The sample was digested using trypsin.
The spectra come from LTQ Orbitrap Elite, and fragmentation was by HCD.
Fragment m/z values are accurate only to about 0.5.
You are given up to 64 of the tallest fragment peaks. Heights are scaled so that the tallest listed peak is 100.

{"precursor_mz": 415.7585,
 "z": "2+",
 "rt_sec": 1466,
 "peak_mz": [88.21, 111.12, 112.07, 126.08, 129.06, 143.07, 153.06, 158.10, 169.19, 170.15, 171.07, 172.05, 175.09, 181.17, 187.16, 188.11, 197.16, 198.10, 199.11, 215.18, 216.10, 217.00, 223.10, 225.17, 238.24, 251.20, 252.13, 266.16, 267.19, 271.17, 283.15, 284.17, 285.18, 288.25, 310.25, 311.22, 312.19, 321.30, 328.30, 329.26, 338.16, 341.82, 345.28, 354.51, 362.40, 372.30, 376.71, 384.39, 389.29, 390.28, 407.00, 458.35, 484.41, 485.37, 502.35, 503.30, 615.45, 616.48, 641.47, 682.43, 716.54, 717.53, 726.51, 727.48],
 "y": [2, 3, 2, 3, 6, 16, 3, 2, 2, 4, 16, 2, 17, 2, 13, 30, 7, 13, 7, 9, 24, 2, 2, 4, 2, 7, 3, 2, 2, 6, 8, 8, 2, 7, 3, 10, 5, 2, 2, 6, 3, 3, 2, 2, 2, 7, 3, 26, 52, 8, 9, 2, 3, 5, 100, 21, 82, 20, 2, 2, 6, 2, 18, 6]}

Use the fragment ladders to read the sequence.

Precursor m/z 415.7585 at 2+ works out to 829.502 Da neutral mass.

Start at 19.018 (water plus a proton) and follow the y series from the C-terminus:
y1 175.09: +156.07 = R
y2 288.25: +113.16 = L/I
y3 389.29: +101.04 = T
y4 502.35: +113.06 = L/I
y5 615.45: +113.10 = L/I
y6 716.54: +101.09 = T
From: last y ion; to: whole peptide (MH+); difference: 113.97 = N

For the b series, read from the N-terminus and start from a proton (1.007):
b2 216.10: +215.09 = maybe K/Q + S, or N + T; order not shown
b3 329.26: +113.16 = L/I

Answer: the peptide is NTLITLR, with calculated mass 829.502 Da. The mass differences alone cannot distinguish L from I.

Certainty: 99%
Peak annotations: y4 at 502.35; y5 at 615.45; y3 at 389.29; a2 at 188.11; b2 at 216.10; y4 isotope at 503.30; y5 isotope at 616.48; y1 at 175.09; b2-18 at 198.10; b3-18 at 311.22; precursor-18^2+ at 407.00; y3 isotope at 390.28; y3-17 at 372.30; y2 at 288.25; y6 at 716.54; y2-17 at 271.17; b3 at 329.26; y4-17 at 485.37; y4-18 at 484.41; y1-17 at 158.10; y6 isotope at 717.53